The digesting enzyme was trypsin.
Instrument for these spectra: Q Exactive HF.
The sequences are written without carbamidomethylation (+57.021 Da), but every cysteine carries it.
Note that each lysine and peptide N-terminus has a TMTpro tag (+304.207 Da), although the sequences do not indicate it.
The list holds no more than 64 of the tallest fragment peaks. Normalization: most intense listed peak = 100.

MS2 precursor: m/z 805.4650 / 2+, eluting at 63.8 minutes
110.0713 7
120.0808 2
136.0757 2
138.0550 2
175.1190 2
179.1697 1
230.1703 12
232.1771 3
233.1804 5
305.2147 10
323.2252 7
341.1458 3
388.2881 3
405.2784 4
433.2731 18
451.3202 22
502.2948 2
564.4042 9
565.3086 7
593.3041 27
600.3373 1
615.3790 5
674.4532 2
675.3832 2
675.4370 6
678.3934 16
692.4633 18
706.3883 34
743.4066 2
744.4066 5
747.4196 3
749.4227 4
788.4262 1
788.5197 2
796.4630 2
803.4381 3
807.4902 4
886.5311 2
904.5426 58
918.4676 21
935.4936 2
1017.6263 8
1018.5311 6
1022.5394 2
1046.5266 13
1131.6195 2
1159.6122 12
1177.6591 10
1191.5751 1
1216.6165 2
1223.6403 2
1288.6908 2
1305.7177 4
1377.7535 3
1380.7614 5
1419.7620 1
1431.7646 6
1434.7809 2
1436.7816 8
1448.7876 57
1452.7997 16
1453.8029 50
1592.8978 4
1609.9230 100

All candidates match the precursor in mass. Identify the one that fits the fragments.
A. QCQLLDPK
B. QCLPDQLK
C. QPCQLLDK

Choose B, QCLPDQLK.

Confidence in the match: 0.99
Peak assignments: 1609.9230 prec | 904.5426 y5 | 706.3883 b3 | 593.3041 b2 | 451.3202 y1 | 918.4676 b5 | 433.2731 b1 | 692.4633 y3 | 678.3934 a3 | 1046.5266 b6 | 1159.6122 b7 | 305.2147 cleaved tag | 1177.6591 y7 | 564.4042 y2 | 1017.6263 y6 | 565.3086 a2 | 675.4370 y3-NH3 | 1018.5311 a6 | 405.2784 a1 | 807.4902 y4 | 803.4381 b4 | 341.1458 internal-PDQ | 796.4630 prec-H2O(2+) | 1131.6195 a7 | 886.5311 y5-H2O | 674.4532 y3-H2O